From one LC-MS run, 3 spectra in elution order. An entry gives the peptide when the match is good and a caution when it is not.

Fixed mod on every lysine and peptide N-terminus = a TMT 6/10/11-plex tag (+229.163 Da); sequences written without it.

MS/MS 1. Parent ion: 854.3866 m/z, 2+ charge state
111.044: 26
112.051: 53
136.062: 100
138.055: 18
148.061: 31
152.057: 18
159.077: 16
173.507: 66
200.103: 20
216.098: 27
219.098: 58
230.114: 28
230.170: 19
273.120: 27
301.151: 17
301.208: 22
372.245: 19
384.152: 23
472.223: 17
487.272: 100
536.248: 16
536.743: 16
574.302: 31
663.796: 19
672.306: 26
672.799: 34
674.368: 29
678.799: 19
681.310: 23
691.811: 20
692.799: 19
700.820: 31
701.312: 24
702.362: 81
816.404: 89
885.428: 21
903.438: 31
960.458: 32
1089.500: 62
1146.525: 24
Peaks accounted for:
148.061 → y1
219.098 → y2
301.208 → b1
372.245 → b2
487.272 → b3
574.302 → b4
702.362 → b5
816.404 → b6
903.438 → b7
960.458 → b8
1089.500 → b9
1146.525 → b10
885.428 → b7-H2O
674.368 → a5
159.077 → internal-TG
200.103 → internal-GAA
216.098 → internal-SQ
230.114 → internal-TGA
273.120 → internal-GNT
301.151 → internal-TGAA
230.170 → intact tag
Call: AADSQNSGEGNTGAAE
Conf.: 0.99
Mass error: +2.3 ppm; Bonds covered: 12 of 15; Organism: Homo sapiens

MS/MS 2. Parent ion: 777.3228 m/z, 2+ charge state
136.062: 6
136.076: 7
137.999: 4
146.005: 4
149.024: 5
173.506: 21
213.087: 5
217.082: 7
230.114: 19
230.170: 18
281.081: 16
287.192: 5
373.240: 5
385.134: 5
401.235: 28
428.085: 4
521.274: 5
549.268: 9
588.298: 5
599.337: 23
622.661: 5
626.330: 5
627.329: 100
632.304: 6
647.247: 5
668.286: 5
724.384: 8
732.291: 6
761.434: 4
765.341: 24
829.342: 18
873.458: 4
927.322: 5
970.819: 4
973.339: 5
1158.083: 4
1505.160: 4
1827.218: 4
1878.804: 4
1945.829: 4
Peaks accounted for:
281.081 → y2
927.322 → y8
287.192 → b1
401.235 → b2
627.329 → b4
724.384 → b5
217.082 → y2-CH4SO
732.291 → y7-H3PO4
829.342 → y8-H3PO4
373.240 → a2
599.337 → a4
647.247 → internal-PPVS(+79.97)GE
230.170 → intact tag
Call: GNPEPPVS(+79.97)GEM(+15.99)D
Conf.: 0.80
Other possibilities: anything else - 0.20

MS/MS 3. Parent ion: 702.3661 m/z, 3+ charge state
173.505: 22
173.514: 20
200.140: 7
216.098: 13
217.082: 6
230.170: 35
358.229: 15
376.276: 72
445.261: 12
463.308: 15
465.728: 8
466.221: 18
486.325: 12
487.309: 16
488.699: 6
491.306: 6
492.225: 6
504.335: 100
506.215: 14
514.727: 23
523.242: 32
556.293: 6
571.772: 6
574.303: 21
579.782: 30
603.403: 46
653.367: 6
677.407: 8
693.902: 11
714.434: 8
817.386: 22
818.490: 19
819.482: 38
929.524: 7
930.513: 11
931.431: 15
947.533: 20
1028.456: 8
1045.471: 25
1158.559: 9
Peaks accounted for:
376.276 → y1
504.335 → y2
603.403 → y3
819.482 → y5
947.533 → y6
358.229 → b1
445.261 → b2
574.303 → b3
817.386 → b5
931.431 → b6
1045.471 → b7
1158.559 → b8
486.325 → y2-H2O
487.309 → y2-NH3
714.434 → y4-H2O
929.524 → y6-H2O
930.513 → y6-NH3
556.293 → b3-H2O
1028.456 → b7-NH3
216.098 → internal-QS
217.082 → internal-SE
230.170 → intact tag
Call: QSEENNNLQSQ(+0.98)VQK
Conf.: 0.65
Other possibilities: QSEENNNLQ(+0.98)SQVQK - 0.30
These differ only in where the modification sits.
Organism: Homo sapiens

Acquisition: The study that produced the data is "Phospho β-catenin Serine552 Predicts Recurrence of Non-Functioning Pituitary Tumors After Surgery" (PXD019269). The material is from Homo sapiens. SDS lysis of frozen tumour tissue, pooling per subgroup, trypsin digestion, TMT 4-plex labelling, basic pH RP fractionation into 12 fractions, TiO2 phosphopeptide enrichment; nanoLC-MS/MS on Orbitrap Fusion/Velos, HCD, data-dependent. Recorded for this sample: material: pituitary tumour tissue; clinical group: non-functioning pituitary tumour; extract: TiO2 phosphopeptide enrichment; tmt channels: non-invasive/non-recurrent (126), invasive (127, 129), recurrent (130); fraction: bRPLC fraction 12. The peptides come from proteins digested with trypsin. Which fragmentation method? HCD.